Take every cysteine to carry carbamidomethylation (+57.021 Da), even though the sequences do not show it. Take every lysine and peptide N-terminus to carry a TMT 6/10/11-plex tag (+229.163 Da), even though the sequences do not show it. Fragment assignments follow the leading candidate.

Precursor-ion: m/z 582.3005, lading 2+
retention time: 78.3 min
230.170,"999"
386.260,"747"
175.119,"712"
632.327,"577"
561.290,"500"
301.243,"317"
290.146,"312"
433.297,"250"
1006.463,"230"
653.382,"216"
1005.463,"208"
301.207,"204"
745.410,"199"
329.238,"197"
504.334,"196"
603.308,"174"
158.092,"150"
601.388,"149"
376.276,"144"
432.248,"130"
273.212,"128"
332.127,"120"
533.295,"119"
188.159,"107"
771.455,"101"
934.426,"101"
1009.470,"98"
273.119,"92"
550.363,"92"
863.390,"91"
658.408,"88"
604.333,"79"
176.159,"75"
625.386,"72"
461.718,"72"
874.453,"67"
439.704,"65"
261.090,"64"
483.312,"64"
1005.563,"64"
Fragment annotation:
y(1)	175.12
y(2)	290.15
y(5)	603.31
y(7)	863.39
b(1)	301.21
b(2)	432.25
b(3)	561.29
b(4)	632.33
b(5)	745.41
b(6)	874.45
y(1)-NH3	158.09
y(2)-NH3	273.12
a(1)	273.21
a(3)	533.30
a(4)	604.33
int ME	261.09
int MEA	332.13
cleaved tag	230.17
What it could be: {"AMEALEDR": 0.99}
Calculated mass: 1162.5855 Da | Precursor mass error: +0.8 ppm | Intensity explained: 56% | Bonds covered: 7 of 7 | Neutral mass: 1162.586 Da

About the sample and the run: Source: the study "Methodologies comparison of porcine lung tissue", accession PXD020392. Sample from Sus scrofa domesticus. Experimental condition: material: lung tissue; tmt mix: control and hydrogen sulfide inhalation lung samples; fraction: fraction 4. Digestion: trypsin. Instrument: Orbitrap Fusion Lumos, HCD.